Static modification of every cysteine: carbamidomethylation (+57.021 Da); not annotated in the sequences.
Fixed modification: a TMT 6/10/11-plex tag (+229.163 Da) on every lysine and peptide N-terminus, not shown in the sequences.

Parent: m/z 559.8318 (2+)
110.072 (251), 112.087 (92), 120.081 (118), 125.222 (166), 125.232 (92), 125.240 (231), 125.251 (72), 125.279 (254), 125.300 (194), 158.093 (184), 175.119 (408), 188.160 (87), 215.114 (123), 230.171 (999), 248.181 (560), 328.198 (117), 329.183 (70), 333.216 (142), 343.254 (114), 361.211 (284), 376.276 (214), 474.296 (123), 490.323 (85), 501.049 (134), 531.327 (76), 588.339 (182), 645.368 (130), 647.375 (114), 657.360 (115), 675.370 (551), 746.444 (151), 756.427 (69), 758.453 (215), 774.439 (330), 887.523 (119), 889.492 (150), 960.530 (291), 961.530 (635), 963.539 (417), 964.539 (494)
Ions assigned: 230.171 -> cleaved tag; 675.370 -> b4; 175.119 -> y1; 774.439 -> b5; 361.211 -> b1; 758.453 -> y7; 158.093 -> y1-17; 588.339 -> b3; 746.444 -> a5; 333.216 -> a1; 645.368 -> y6; 474.296 -> b2; 215.114 -> y2-17; 887.523 -> b6; 328.198 -> y3-17; 657.360 -> b4-18; 647.375 -> a4; 112.087 -> R-17 immonium; 531.327 -> y5; 756.427 -> b5-18
Proposed sequence: MLNSVLGR
Probability correct: 0.99
Alternatives: -
Formula: C45[13C]4H88N13[15N]O13S
Monoisotopic mass: 1117.6481 Da
Mass error: +0.9 ppm
Bond coverage: 7 of 7
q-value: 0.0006
Taxon: Gadus morhua
Measured neutral mass: 1117.649 Da
Residues the ladder does not order: none

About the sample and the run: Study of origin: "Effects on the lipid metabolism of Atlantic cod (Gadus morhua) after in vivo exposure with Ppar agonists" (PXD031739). The analysed material came from Gadus morhua. The sample: material: liver. Protease: trypsin. MS2 spectra: HCD, acquired on Q Exactive.